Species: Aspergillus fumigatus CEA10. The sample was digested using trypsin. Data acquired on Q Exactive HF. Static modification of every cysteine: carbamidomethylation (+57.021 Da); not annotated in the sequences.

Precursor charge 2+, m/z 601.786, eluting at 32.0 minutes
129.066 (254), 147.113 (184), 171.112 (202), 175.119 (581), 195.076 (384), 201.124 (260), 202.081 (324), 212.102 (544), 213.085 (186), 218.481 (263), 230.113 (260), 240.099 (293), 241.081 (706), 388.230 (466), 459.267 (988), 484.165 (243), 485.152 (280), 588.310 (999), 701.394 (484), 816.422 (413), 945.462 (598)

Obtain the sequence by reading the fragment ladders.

The 2+ precursor at m/z 601.786 corresponds to a neutral mass of 1201.557 Da.

Reading from the C-terminal end, the y series starts at water plus a proton (19.018):
y1 175.119: +156.101 = R
y ion 388.230: +213.111 = a gap consistent with G + R, or N + V
y ion 459.267: +71.037 = A
y ion 588.310: +129.043 = E
y ion 701.394: +113.084 = L/I
y ion 816.422: +115.028 = D
y ion 945.462: +129.040 = E
The gap from the last y ion to the whole peptide (MH+) is 257.10, which corresponds to a gap consistent with A + W, or C(+57.02) + P, or E + Q

From these steps alone: {257.10}EDLEA{213.111}R. Read L as L or I.

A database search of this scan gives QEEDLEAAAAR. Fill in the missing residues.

257.10 Da is QE, whose residues add up to 257.101.
213.111 Da is AAA, whose residues add up to 213.111.
Its calculated mass is 1201.557 Da, and the precursor gives 1201.557.

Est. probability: 0.99
Ion assignments: 588.31 [y6] | 459.27 [y5] | 241.08 [b2-NH3] | 945.46 [y9] | 175.12 [y1] | 701.39 [y7] | 388.23 [y4] | 816.42 [y8] | 240.10 [b2-H2O] | 485.15 [b4-NH3] | 230.11 [a2] | 484.17 [b4-H2O]